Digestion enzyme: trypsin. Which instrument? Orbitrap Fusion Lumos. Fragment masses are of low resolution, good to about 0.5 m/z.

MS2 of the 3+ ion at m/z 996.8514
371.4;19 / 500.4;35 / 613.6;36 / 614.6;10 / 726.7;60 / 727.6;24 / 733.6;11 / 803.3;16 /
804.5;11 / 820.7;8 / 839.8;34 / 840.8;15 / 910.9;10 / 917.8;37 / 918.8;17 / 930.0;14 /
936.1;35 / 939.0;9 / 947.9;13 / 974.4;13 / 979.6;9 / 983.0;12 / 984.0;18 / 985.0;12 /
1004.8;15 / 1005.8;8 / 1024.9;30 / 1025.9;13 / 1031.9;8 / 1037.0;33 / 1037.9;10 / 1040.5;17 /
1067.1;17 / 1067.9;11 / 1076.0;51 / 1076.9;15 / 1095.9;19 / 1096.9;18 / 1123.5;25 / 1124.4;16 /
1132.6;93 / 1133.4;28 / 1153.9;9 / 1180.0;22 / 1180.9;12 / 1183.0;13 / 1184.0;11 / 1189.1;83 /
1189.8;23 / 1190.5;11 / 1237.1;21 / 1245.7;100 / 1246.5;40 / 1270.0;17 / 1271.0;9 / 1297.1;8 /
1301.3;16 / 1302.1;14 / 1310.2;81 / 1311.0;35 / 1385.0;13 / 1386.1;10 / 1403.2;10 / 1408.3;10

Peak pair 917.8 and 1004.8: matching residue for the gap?
Between the peaks lies a gap of 87.0, matching serine (S), for which the residue mass is 87.0.

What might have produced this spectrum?
AIPDHQAALSPLQDFDSSANAIILEPVR
Confidence: confident, 99%

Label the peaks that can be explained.
ion	m/z
y6	726.7
b9	917.8
y5	613.6
y4	500.4
y7	839.8
y9	1024.9
b22-H2O 2+	1123.5
y6 isotope	727.6
b23-H2O 2+	1180.0
y10	1095.9
y3	371.4
y12	1270.0
b9 isotope	918.8
b15 2+	803.3
b10	1004.8
y7 isotope	840.8
b18 2+	947.9
y9 isotope	1025.9
y13	1385.0
y11	1183.0
b19-H2O 2+	974.4
b7	733.6
y11 isotope	1184.0
y5 isotope	614.6
y8	910.9
y13 isotope	1386.1
y12 isotope	1271.0
b10 isotope	1005.8
y24 2+	1297.1

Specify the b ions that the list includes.
b7, b9, b10, b15 and b18.

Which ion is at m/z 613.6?
Peak at m/z 613.6, assigned y5: the last 5 residues (LEPVR), charge 1+.

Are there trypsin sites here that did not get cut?
Zero.

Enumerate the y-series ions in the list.
y3, y4, y5, y6, y7, y8, y9, y10, y11, y12, y13 and y24.